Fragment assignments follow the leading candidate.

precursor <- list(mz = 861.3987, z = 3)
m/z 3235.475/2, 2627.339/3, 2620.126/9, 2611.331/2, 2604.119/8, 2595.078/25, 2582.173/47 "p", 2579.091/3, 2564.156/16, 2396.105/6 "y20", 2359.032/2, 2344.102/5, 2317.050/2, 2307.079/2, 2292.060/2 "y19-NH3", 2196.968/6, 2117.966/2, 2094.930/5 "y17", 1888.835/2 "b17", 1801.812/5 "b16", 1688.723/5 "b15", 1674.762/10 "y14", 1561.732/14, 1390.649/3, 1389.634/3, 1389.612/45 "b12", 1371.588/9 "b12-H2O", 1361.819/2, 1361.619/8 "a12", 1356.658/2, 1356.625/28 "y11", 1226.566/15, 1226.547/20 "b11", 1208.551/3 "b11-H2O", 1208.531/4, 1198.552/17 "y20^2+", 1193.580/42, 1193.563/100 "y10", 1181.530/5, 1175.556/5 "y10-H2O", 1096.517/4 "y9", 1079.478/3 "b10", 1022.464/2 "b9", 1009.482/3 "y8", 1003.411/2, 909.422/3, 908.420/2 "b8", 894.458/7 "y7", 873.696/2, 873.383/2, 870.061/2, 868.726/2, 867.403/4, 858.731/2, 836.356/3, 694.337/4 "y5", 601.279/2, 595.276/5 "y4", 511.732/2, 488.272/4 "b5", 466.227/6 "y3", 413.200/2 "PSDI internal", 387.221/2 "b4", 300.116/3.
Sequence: SVSLTC[Carbamidomethyl]M[Oxidation]INGFYPSDISVEW[Trp->Kynurenin]EK - probable, 90%
PTMs: carbamidomethylation on C6, oxidation on M7 and oxidation to kynurenine on W20; Chemical formula: C113H172N26O39S2; Calculated monoisotopic mass: 2581.1716 Da; Precursor mass error: +1.0 ppm; Backbone bonds with an ion: 15 of 21; Order not fixed by the main ion series: S1-V2, S3-L4, C6-I8, W20-K22

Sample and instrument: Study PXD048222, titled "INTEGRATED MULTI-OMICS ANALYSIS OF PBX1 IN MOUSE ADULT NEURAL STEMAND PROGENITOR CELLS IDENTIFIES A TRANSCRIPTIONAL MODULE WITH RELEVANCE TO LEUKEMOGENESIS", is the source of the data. The biological source of the sample is Mus musculus. The study examines how the transcription factor PBX1 acts in adult mouse neurogenesis, combining ChIP-seq, ATAC-seq, RNA-seq and spatial transcriptomics. Mass spectrometry was used to validate predicted PBX1 interaction partners, such as the class I bHLH proteins TCF3, TCF4 and TCF12, in adult neural stem and progenitor cells. The digesting enzyme was trypsin. The spectra were recorded on timsTOF Pro 2. The peak lists were processed by MaxQuant, which moves fragments of known charge to their 1+ m/z.